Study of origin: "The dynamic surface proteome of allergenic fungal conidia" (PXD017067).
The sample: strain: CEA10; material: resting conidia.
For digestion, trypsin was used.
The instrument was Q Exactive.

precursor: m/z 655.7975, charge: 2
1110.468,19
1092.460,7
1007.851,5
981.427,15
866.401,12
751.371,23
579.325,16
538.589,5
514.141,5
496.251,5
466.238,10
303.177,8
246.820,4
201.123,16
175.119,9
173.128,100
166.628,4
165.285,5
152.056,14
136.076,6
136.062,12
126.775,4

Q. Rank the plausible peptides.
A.
* SIEDDGDLYQR | very high

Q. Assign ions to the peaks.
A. imm(Y) 136.08, a2 173.13, y1 175.12, b2 201.12, y2 303.18, y3 466.24, y4 579.33, y6 751.37, y7 866.40, y8 981.43, y9-H2O 1092.46, y9 1110.47

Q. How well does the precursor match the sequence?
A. The mass error is +1.4 ppm, as the calculated m/z is 655.7966.

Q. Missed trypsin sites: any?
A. There are none.

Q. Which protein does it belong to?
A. ribonuclease T1 (AFUB_079800, B0Y965, Aspergillus fumigatus), residues 125 to 135.